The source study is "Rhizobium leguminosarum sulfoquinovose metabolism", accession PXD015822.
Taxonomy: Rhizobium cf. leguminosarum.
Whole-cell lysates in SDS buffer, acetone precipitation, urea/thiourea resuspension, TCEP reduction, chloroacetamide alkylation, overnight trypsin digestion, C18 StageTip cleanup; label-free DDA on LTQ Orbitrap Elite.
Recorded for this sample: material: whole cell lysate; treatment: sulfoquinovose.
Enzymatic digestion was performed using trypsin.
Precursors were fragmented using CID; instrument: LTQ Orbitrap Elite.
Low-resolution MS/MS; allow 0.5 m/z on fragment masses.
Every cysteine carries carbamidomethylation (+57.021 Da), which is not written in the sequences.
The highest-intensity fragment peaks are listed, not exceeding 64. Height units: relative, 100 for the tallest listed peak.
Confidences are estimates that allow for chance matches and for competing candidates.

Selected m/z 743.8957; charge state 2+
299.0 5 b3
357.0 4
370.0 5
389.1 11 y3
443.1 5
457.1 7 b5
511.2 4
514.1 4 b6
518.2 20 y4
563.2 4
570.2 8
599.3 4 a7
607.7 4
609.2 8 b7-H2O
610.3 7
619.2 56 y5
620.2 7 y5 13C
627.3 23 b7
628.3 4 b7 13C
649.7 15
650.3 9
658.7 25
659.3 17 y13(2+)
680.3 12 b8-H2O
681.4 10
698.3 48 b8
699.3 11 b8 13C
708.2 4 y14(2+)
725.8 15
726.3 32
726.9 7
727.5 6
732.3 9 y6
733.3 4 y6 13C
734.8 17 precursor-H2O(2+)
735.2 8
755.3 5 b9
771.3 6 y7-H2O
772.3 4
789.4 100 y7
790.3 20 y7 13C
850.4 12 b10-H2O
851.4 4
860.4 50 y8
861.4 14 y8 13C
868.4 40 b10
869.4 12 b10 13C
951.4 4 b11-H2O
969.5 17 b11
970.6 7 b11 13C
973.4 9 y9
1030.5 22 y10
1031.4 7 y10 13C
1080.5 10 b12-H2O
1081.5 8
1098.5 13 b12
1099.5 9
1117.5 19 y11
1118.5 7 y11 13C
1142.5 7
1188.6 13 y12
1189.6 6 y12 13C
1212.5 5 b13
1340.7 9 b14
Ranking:
  AVQASGLAGLTENQK (near certain, 99%)
Mods: none
Formula: C62H107N19O23
Precursor error: -1.3 ppm
Matched intensity: 77%
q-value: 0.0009
Precursor neutral mass: 1485.777 Da
Peptide ends: one end was not made by the enzyme
Stretches of unproven order: none